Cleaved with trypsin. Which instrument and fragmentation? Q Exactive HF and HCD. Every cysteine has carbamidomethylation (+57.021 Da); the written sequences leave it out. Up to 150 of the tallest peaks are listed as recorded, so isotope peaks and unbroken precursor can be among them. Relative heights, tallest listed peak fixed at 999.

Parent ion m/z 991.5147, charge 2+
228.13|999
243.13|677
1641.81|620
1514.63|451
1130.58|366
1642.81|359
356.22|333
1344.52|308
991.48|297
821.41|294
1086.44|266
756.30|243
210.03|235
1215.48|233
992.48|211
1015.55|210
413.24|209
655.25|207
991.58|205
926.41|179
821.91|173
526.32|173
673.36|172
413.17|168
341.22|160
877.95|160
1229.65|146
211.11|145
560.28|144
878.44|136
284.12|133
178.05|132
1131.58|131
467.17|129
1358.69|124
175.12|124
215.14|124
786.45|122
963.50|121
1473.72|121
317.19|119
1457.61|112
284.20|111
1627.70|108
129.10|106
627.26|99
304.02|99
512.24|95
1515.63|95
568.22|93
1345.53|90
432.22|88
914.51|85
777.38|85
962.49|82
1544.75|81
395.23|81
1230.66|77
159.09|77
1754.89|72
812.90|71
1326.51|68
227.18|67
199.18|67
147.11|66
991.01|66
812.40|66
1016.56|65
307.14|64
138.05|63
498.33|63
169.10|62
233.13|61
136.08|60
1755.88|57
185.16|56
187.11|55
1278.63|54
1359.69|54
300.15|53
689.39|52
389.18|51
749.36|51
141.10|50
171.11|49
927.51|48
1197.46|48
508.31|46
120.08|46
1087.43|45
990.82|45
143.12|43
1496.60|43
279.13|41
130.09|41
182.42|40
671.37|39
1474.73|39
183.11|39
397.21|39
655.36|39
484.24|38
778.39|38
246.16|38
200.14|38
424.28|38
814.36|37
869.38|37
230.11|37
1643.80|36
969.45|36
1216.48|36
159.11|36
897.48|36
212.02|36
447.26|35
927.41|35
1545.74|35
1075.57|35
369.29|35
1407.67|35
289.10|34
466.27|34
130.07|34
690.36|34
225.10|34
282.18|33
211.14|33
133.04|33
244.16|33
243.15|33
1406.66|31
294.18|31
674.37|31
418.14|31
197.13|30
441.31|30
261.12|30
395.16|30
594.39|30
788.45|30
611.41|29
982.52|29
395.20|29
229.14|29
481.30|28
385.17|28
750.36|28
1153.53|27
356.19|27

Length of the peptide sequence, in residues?
A total of 18 residues.

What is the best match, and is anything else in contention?
VQLPADEVDTQLLQDAAR
Match probability: 0.99

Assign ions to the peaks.
228.13: b2, 1641.81: y15, 1130.58: y10, 1642.81: y15 13C, 821.41: y15^2, 1015.55: y9, 821.91: y15^2 13C, 673.36: y6, 413.17: PADE internal, 341.22: b3, 877.95: y16^2, 1229.65: y11, 211.11: b2-NH3, 560.28: y5, 878.44: y16^2 13C, 284.12: PAD internal, 1131.58: y10 13C, 1358.69: y12, 175.12: y1, 786.45: y7, 1473.72: y13, 317.19: y3, 627.26: PADEVD internal, 512.24: PADEV internal, 432.22: y4, 914.51: y8, 1544.75: y14, 1230.66: y11 13C, 1754.89: y16, 812.90: y15-H2O^2 13C, 812.40: y15-H2O^2, 1016.56: y9 13C, 1755.88: y16 13C, 1359.69: y12 13C, 1474.73: y13 13C, 397.21: LPAD internal, 246.16: y2, 200.14: a2, 1643.80: y15 13C2, 897.48: y8-NH3, 1545.74: y14 13C, 282.18: LPA internal, 674.37: y6 13C, 229.14: b2 13C

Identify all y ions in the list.
y1, y2, y3, y4, y5, y6, y7, y8, y9, y10, y11, y12, y13, y14, y15 and y16.

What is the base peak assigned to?
That peak, m/z 228.13, is b2: the first 2 residues (VQ), charge 1+.